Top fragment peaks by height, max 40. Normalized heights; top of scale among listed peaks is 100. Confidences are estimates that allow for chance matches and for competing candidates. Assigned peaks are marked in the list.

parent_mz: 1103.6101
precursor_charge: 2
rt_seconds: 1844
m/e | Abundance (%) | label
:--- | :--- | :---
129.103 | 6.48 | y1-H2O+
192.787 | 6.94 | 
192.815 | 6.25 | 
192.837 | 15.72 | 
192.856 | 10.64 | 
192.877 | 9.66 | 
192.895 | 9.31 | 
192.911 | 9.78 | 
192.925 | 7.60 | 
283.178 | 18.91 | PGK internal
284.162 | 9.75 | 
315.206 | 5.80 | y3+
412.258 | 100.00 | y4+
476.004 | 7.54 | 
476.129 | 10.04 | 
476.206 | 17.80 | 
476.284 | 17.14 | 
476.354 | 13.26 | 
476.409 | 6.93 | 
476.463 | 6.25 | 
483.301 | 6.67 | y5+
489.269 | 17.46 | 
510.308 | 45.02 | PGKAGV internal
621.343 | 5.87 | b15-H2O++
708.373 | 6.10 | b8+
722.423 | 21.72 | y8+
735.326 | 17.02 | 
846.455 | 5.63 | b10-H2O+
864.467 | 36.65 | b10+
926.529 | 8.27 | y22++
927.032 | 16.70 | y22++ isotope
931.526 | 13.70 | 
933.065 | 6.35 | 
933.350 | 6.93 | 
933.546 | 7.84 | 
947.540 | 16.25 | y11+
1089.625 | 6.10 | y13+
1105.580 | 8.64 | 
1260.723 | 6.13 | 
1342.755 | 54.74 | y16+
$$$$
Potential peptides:
#1 APADPGKAGVPGVAAPGAPAAAPPAK	good, 90%
Monoisotopic mass: 2205.1906 Da; Precursor mass error: +6.8 ppm; Matched intensity: 59%; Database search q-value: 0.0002; Protein match: Serine/threonine-protein kinase PLK1 (PLK1, P53350); Position in protein: 13-38

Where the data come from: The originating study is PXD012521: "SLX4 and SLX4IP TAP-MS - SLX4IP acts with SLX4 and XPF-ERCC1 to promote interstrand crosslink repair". Sample origin: Homo sapiens. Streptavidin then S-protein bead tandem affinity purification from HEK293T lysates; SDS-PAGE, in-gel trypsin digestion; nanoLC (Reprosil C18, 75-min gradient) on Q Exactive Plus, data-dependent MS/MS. The sample: strain: HEK293T; material: cells; treatment: untreated; extract: tandem affinity purification (streptavidin and S-protein beads). The enzyme used for digestion was trypsin. Note that fragmentation was by HCD.